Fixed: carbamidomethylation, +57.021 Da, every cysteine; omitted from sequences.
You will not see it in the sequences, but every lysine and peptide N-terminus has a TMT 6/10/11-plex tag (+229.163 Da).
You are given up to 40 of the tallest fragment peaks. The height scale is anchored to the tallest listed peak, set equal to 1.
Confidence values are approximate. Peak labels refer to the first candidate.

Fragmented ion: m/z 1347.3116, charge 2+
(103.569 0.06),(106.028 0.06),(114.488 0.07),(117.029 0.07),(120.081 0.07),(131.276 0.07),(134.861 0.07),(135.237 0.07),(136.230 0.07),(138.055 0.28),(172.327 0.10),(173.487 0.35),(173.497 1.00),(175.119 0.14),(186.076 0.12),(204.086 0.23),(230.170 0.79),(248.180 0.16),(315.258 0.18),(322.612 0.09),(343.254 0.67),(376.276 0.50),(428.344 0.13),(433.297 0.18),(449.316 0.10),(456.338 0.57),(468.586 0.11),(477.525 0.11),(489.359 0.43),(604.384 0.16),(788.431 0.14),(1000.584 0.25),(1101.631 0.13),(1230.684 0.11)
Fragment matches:
- 230.170: intact tag
- 315.258: a1
- 343.254: b1
- 376.276: y1
- 428.344: a2
- 456.338: b2
- 489.359: y2
- 604.384: y3
- 1000.584: y7
- 1101.631: y8
- 1230.684: y9
Assignment: LLPVGQTIVVTIETPEGIDIK
Probability correct: 90%
Calculated mass: 2692.6032 Da; Matched intensity: 51%; Backbone bonds with an ion: 8 of 20; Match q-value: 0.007; Measured neutral mass: 2692.609 Da

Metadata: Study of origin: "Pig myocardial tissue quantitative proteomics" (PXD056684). This one is from Sus scrofa domesticus. Conditions of this sample: strain: Large White; material: myocardial tissue. Proteins were digested with trypsin. Fragmentation: HCD; instrument: Orbitrap Fusion.